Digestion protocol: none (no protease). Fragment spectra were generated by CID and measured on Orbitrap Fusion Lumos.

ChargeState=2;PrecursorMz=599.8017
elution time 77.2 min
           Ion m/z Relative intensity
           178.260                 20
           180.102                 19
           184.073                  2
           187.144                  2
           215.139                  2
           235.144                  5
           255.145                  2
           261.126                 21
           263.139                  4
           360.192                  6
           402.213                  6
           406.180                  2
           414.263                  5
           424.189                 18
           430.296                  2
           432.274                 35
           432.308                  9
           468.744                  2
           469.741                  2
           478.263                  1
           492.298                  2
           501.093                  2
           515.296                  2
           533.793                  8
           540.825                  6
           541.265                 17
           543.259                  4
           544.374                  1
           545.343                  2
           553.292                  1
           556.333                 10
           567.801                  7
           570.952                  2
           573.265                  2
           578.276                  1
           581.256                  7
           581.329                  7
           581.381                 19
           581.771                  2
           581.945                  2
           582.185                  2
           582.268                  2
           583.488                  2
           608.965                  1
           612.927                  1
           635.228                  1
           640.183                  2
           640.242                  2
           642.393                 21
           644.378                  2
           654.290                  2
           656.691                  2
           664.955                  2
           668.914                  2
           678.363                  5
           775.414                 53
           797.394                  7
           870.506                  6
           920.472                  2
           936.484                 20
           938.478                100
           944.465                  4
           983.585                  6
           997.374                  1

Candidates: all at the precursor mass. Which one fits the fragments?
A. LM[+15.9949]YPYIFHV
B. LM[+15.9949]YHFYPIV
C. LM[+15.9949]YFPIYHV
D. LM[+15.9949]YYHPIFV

A
Ion matches (b and y): 13 for A, 7 for B, 9 for C and 7 for D.

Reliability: 99%
Annotated peaks: 255.145 [y2], 261.126 [b2], 360.192 [b3-CH4SO], 402.213 [y3], 406.180 [b3-H2O], 424.189 [b3], 469.741 [y7++], 515.296 [y4], 541.265 [b8++], 543.259 [y8++], 567.801 [precursor-CH4SO++], 678.363 [y5], 775.414 [y6], 797.394 [b6], 938.478 [y7], 944.465 [b7]
Likely co-fragmented peptide: TIIDLPGITRV (2+, m/z 599.36): 215.139 [b2], 545.343 [y5], 556.333 [b5], 642.393 [y6], 870.506 [y8], 983.585 [y9]